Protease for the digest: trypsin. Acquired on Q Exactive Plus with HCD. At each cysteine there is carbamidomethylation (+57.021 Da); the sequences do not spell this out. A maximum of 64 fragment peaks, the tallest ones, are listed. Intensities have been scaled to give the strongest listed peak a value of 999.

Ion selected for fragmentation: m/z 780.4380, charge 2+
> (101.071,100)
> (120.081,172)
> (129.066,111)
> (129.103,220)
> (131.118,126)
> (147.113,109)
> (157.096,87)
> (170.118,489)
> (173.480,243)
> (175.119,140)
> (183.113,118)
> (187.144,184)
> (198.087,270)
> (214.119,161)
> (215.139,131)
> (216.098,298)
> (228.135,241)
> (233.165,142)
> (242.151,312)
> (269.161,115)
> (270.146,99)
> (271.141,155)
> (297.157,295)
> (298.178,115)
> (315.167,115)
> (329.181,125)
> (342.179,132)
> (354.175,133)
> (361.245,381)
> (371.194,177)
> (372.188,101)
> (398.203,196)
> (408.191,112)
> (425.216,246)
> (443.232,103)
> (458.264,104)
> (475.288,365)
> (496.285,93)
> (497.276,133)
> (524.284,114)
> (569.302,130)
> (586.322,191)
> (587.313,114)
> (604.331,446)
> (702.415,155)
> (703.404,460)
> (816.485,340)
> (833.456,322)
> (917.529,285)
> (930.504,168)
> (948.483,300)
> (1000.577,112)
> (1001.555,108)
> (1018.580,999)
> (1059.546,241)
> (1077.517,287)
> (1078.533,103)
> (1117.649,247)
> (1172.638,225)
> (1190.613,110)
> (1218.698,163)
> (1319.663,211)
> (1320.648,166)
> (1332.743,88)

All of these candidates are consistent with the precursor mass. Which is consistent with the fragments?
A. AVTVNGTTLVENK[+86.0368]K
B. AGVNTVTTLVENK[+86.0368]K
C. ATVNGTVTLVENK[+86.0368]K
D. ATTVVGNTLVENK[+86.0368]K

AGVNTVTTLVENK[+86.0368]K, option B. How many b and y ions match? 8 for A, 15 for B, 9 for C and 7 for D.

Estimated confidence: high, 90%
Annotated peaks: 147.113 [y1], 361.245 [y2], 475.288 [y3], 604.331 [y4], 703.404 [y5], 816.485 [y6], 917.529 [y7], 1018.580 [y8], 1117.649 [y9], 1218.698 [y10], 1332.743 [y11], 129.066 [b2], 228.135 [b3], 342.179 [b4], 443.232 [b5], 129.103 [y1-H2O], 458.264 [y3-NH3], 586.322 [y4-H2O], 1000.577 [y8-H2O], 1001.555 [y8-NH3], 425.216 [b5-H2O], 524.284 [b6-H2O], 101.071 [a2], 157.096 [int(GV)], 187.144 [int(TL-CO)], 198.087 [int(NT-H2O)], 214.119 [int(VN)], 215.139 [int(TL)], 216.098 [int(NT)], 271.141 [int(GVN)], 297.157 [int(VNT-H2O)], 315.167 [int(VNT)], 329.181 [int(NK[+86.0368])], 372.188 [int(GVNT)]